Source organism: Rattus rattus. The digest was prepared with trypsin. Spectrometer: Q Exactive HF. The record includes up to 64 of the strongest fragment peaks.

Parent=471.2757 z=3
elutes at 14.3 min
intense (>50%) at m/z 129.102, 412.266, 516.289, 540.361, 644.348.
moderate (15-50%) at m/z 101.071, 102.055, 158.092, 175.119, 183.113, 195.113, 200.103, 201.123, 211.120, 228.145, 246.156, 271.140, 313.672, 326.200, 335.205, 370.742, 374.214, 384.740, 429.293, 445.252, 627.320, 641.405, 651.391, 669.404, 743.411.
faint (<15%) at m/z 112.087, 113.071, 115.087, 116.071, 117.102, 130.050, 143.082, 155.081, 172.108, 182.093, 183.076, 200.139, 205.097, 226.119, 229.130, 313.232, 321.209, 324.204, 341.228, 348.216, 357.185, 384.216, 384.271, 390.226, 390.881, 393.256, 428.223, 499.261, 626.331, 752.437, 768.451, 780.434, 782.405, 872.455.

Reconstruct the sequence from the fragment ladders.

Precursor m/z = 471.2757, charge = 3+, neutral mass = 1410.805 Da.

From a start of water plus a proton (19.018), the y ions read from the C-terminal end:
y1 175.119: +156.101 = R
y2 246.156: +71.037 = A
y3 374.214: +128.058 = Q
y4 445.252: +71.038 = A
y5 516.289: +71.037 = A
y6 644.348: +128.059 = Q
y7 743.411: +99.063 = V
y8 872.455: +129.044 = E
Last y ion to MH+: 539.36 = an unassigned stretch

With a proton (1.007) as the starting point, the b ladder from the N-terminus reads:
b2 228.145: +227.138 = tentatively A + R, or L/I + N, or Q + V, order unknown
b3 341.228: +113.083 = L/I
b4 412.266: +71.038 = A
b5 540.361: +128.095 = K
b6 669.404: +129.043 = E

The steps fix [227.138]LAKEVQAAQAR, where a mass stands for residues that they leave open. Each L may be isoleucine.

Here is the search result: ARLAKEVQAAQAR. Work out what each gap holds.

The gap of 227.138 is AR, calculated 227.138.
Whole peptide: calculated 1410.806 Da, measured 1410.805.

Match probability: 0.99
Ion assignments:
- 175.119: y1
- 246.156: y2
- 374.214: y3
- 445.252: y4
- 516.289: y5
- 644.348: y6
- 743.411: y7
- 872.455: y8
- 228.145: b2
- 341.228: b3
- 412.266: b4
- 540.361: b5
- 669.404: b6
- 335.205: b6++
- 384.740: b7++
- 158.092: y1-NH3
- 229.130: y2-NH3
- 357.185: y3-NH3
- 428.223: y4-NH3
- 499.261: y5-NH3
- 627.320: y6-NH3
- 211.120: b2-NH3
- 324.204: b3-NH3
- 651.391: b6-H2O
- 326.200: b6-H2O++
- 313.232: a3
- 384.271: a4
- 641.405: a6
- 115.087: internal AA-CO
- 143.082: internal AA
- 172.108: internal QA-CO
- 200.103: internal QA
- 200.139: internal AK
- 271.140: internal QAA
- 101.071: immonium Q
- 102.055: immonium E
- 112.087: immonium R-NH3